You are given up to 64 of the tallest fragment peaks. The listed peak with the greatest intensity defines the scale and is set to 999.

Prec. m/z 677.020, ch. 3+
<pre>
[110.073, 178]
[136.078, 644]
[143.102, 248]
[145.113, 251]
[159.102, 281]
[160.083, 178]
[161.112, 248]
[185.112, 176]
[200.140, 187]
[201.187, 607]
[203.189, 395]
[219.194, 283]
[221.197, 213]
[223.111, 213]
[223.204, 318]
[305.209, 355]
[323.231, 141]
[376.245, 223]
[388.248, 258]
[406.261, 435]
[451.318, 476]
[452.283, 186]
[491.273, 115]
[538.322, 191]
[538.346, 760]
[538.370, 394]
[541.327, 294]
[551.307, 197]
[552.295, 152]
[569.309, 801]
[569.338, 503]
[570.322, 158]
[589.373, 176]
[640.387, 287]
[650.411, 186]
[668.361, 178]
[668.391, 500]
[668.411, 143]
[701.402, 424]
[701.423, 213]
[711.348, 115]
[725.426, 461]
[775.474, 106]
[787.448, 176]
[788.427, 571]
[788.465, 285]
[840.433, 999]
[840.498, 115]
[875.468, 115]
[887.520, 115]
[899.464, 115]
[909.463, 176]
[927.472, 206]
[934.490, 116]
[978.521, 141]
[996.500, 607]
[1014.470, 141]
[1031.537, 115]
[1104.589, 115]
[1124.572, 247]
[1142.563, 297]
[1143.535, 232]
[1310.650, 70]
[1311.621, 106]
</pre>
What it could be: {"(+304.21)-TYVGDSSQVSYSK(+304.21)": "confident"}
Elemental formula: C75[13C]14H141N21[15N]2O30
Observed mass: 2028.038 Da
Residues the ladder does not order: Y2-V3, S7-Q8, V9-S10
Explained peaks:
imm. Y	136.078
b1	406.261
y1	451.318
y2	538.346
a2	541.327
b2-18	551.307
a3	640.387
b3	668.391
y3	701.423
b4	725.426
b5	840.433
y5	887.520
b6-18	909.463
b6	927.472
b7-18	996.500
b8-18	1124.572
b8	1142.563
b10-18	1310.650
b10-17	1311.621

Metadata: Taxon: Arachis hypogaea. Sample details: run type: fraction series; material: shell; extract: high-pH reversed-phase peptide fraction; itraq channels: mixed treatment conditions. The proteins had been digested by trypsin. Source instrument: TripleTOF 5600.